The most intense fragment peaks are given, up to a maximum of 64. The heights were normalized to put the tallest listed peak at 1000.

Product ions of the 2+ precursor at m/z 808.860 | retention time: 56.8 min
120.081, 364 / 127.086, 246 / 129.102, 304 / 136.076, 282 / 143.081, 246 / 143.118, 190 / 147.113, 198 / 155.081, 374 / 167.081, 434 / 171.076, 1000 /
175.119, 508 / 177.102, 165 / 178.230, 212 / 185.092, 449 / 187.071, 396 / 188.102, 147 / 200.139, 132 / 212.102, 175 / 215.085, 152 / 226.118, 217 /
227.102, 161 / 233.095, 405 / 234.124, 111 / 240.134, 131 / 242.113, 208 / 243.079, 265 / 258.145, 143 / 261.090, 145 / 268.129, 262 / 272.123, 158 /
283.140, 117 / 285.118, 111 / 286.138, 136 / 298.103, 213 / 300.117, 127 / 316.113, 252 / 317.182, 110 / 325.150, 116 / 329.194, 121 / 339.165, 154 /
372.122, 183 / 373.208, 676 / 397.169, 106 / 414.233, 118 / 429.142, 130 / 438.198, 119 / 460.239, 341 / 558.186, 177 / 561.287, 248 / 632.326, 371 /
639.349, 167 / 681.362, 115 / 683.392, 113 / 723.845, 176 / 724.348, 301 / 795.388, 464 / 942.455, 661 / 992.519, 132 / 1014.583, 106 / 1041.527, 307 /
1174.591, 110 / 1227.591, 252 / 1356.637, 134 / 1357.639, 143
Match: EMEGEVFYATSPEK [99%]
Modified residues: none; Monoisotopic mass: 1615.7076 Da; Matched intensity: 46%; Backbone bonds with an ion: 10 of 13; From protein: Aggrecan core protein (ACAN, P16112); Organism: Homo sapiens; Precursor neutral mass: 1615.705 Da; Residues whose order the peaks leave open: E1-M2, G4-E5, P12-E13
Ion assignments:
| m/z | ion |
|---|---|
| 147.113 | y(1) |
| 373.208 | y(3) |
| 460.239 | y(4) |
| 561.287 | y(5) |
| 632.326 | y(6) |
| 795.388 | y(7) |
| 942.455 | y(8) |
| 1041.527 | y(9) |
| 1227.591 | y(11) |
| 1356.637 | y(12) |
| 261.090 | b(2) |
| 129.102 | y(1)-H2O |
| 258.145 | y(2)-H2O |
| 243.079 | b(2)-H2O |
| 372.122 | b(3)-H2O |
| 429.142 | b(4)-H2O |
| 558.186 | b(5)-H2O |
| 233.095 | a(2) |
| 268.129 | int(GEV-H2O) |
| 286.138 | int(GEV) |
| 298.103 | int(EGE-H2O) |
| 316.113 | int(EGE) |
| 120.081 | imm F |
| 136.076 | imm Y |
| 1357.639 | y(12) 13C |

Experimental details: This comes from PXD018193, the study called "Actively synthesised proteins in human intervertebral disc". The sample derives from Homo sapiens. Conditions of this sample: material: annulus fibrosus; treatment: ex vivo explant culture with heavy arginine and lysine in hypoxia (1% oxygen); time: 7 days; medium: arginine- and lysine-free alpha-MEM with 10% dialysed FBS, Arg6 and Lys4. The protease used was trypsin. Acquisition details: instrument Orbitrap Fusion Lumos, fragmentation HCD.